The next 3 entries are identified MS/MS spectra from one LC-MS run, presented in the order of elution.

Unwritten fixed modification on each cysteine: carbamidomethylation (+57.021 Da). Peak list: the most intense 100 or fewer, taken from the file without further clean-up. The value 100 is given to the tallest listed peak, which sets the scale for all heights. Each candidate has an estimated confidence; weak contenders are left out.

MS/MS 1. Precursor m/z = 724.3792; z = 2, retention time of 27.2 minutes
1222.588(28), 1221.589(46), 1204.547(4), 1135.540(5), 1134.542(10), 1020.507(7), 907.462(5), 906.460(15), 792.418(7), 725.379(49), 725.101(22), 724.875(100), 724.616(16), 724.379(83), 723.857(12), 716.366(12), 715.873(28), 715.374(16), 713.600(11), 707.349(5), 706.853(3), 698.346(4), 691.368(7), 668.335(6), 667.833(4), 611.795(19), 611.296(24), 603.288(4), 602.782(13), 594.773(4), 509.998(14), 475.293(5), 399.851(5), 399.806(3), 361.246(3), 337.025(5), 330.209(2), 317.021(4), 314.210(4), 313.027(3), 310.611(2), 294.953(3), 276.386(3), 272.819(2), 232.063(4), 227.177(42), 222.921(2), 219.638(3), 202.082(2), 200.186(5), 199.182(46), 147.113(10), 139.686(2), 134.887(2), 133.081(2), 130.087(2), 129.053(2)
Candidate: ILSNNNTSENTLK
Confidence: 0.99
Other contenders: none found
PTMs: none | Error: +8.6 ppm | Stretches of unproven order: S8-E9, T11-L12
Interpreted peaks: 724.875 prec 2+ 13C | 724.379 prec 2+ | 725.379 prec 2+ 13C2 | 1221.589 y_11 | 199.182 a_2 | 227.177 b_2 | 715.873 prec-NH3 2+ | 1222.588 y_11 13C | 611.296 y_11 2+ | 611.795 y_11 2+ 13C | 715.374 prec-H2O 2+ | 906.460 y_8 | 602.782 y_11-NH3 2+ | 147.113 y_1 | 1134.542 y_10 | 691.368 y_6 | 792.418 y_7 | 1020.507 y_9 | 668.335 y_12 2+ 13C | 1135.540 y_10 13C | 200.186 a_2 13C | 907.462 y_8 13C | 475.293 y_4 | 1204.547 y_11-NH3 | 667.833 y_12 2+ | 603.288 y_11-NH3 2+ 13C | 314.210 b_3 | 361.246 y_3 | 202.082 int(SN) | 130.087 y_1-NH3

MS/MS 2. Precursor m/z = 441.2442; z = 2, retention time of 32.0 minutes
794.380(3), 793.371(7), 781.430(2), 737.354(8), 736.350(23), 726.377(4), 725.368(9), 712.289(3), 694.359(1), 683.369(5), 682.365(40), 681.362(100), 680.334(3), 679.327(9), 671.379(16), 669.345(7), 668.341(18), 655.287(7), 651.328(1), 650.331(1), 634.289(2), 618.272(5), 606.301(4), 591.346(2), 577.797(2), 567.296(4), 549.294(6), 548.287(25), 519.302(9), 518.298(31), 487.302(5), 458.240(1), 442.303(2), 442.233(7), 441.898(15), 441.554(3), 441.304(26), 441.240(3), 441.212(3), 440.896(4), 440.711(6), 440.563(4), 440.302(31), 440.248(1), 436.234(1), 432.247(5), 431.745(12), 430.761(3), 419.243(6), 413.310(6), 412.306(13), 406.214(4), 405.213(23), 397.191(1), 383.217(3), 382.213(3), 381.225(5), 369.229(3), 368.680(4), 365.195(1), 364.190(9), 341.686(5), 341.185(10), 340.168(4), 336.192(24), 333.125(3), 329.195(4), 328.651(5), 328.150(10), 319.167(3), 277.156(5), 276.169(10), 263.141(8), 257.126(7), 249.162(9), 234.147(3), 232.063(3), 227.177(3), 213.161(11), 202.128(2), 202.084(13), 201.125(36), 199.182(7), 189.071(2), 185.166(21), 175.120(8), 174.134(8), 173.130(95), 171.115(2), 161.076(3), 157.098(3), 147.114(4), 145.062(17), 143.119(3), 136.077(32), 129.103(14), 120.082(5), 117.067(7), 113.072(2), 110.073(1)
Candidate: SLYLETR
Confidence: 0.95
Other contenders: none found
PTMs: none | Error: +9.5 ppm | Stretches of unproven order: S1-L2
Interpreted peaks: 681.362 y_5 | 173.130 a_2 | 682.365 y_5 13C | 201.125 b_2 | 136.077 Imm-Y | 518.298 y_4 | 336.192 a_3 | 405.213 y_3 | 276.169 y_2 | 341.185 y_5 2+ | 519.302 y_4 13C | 249.162 int(LY-CO) | 364.190 b_3 | 174.134 a_2 13C | 175.120 y_1 | 683.369 y_5 13C2 | 341.686 y_5 2+ 13C | 277.156 int(LY) | 406.214 y_3 13C | 441.240 prec 2+ | 202.128 b_2 13C | 365.195 b_3 13C

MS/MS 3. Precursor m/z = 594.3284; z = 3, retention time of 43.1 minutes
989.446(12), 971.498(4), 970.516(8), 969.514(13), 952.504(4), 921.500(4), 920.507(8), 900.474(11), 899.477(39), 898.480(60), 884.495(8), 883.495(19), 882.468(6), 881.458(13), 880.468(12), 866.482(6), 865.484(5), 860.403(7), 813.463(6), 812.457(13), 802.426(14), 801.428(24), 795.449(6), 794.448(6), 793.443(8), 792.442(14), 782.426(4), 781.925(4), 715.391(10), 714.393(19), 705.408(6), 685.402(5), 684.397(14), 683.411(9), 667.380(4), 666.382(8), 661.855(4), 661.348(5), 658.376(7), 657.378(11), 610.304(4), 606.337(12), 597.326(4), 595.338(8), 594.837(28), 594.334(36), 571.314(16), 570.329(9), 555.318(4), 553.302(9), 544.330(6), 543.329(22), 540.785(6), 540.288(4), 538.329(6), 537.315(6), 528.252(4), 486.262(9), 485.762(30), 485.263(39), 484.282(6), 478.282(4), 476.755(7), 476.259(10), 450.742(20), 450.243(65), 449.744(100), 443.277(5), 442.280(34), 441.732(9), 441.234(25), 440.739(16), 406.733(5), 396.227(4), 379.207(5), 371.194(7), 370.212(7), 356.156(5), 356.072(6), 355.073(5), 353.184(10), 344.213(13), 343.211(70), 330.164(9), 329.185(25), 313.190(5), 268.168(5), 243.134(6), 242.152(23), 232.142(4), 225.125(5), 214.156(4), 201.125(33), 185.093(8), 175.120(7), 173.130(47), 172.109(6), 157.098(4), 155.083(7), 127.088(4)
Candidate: SLQLQ(+0.98)LQAPSGNTVPAR
Confidence: 0.95
Other contenders: none found
PTMs: deamidation on Q5 | Error: +8.7 ppm | Stretches of unproven order: S1-L2, L4-Q5, P15-A16
Interpreted peaks: 449.744 y_9 2+ | 343.211 y_3 | 450.243 y_9 2+ 13C | 898.480 y_9 | 173.130 a_2 | 485.263 y_10 2+ | 899.477 y_9 13C | 442.280 y_4 | 201.125 b_2 | 485.762 y_10 2+ 13C | 441.234 y_9-NH3 2+ | 329.185 b_3 | 801.428 y_8 | 242.152 int(LQ) | 543.329 y_5 | 450.742 y_9 2+ 13C2 | 714.393 y_7 | 883.495 b_8 | 440.739 y_9-H2O 2+ | 571.314 b_5 | 684.397 b_6 | 802.426 y_8 13C | 881.458 y_9-NH3 | 812.457 b_7 | 344.213 y_3 13C | 969.514 y_10 | 880.468 y_9-H2O | 657.378 y_6 | 900.474 y_9 13C2 | 715.391 y_7 13C | 476.259 y_10-H2O 2+ | 486.262 y_10 2+ 13C2 | 553.302 b_5-H2O | 441.732 y_9-NH3 2+ 13C | 970.516 y_10 13C | 185.093 int(PS) | 884.495 b_8 13C | 666.382 b_6-H2O | 175.120 y_1 | 476.755 y_10-NH3 2+ | 371.194 int(QLQ(+0.98)) | 658.376 y_6 13C | 243.134 int(LQ(+0.98)) | 882.468 y_9-NH3 13C | 540.785 y_11-H2O 2+ 13C | 813.463 b_7 13C | 172.109 y_3 2+ | 484.282 int(LQLQ(+0.98)) | 544.330 y_5 13C | 865.484 b_8-H2O | 268.168 int(VPA) | 356.156 int(PSGN) | 661.348 y_13-H2O 2+ | 685.402 b_6 13C | 313.190 int(LQA) | 782.426 y_15-H2O 2+ 13C | 540.288 y_11-H2O 2+ | 661.855 y_13-H2O 2+ 13C | 157.098 int(PS-CO) | 667.380 b_6-H2O 13C | 597.326 y_12-NH3 2+ | 781.925 y_15-H2O 2+ | 214.156 int(LQ-CO)

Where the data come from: Sampled organism(s): Homo sapiens. Digestion enzyme: trypsin. The experiment used HCD for fragmentation.